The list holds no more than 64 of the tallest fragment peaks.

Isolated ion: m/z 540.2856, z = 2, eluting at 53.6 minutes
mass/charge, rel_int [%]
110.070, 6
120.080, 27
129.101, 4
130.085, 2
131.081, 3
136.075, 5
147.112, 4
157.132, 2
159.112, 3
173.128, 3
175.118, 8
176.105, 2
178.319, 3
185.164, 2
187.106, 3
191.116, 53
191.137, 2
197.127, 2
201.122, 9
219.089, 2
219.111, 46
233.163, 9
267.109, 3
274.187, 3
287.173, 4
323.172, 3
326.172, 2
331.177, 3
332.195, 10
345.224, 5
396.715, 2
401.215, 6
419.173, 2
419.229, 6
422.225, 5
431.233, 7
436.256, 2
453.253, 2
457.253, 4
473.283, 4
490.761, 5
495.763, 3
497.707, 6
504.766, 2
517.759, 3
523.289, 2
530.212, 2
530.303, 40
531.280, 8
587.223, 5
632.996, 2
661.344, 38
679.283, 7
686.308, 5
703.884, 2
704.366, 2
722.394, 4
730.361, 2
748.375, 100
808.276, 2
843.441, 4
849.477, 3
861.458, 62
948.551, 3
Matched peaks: 175.118 = y1 | 274.187 = y2 | 345.224 = y3 | 473.283 = y4 | 530.303 = y5 | 661.344 = y6 | 331.177 = y6^2 | 748.375 = y7 | 861.458 = y8 | 431.233 = y8^2 | 504.766 = y9^2 | 219.111 = b2 | 332.195 = b3 | 419.229 = b4 | 730.361 = y7-H2O | 843.441 = y8-H2O | 422.225 = y8-H2O^2 | 495.763 = y9-H2O^2 | 401.215 = b4-H2O | 191.116 = a2 | 531.280 = prec-H2O^2 | 173.128 = internal-LS-CO | 201.122 = internal-LS | 120.080 = F immonium
Match: AFLSMGQAVR
Conf.: 0.99
PTMs: none; Calculated monoisotopic mass: 1078.5593 Da; Share of listed intensity explained: 77%; Bond coverage: 9 of 9; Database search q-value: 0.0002; Order taken from the database: none

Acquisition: The study covers Yarrowia lipolytica and Rhodotorula toruloides. Recorded for this sample: strain: IFO0880; material: cells; method: label-free data-dependent acquisition, Orbitrap Fusion Lumos. The sample was digested using trypsin. Tandem mass spectra were obtained by HCD.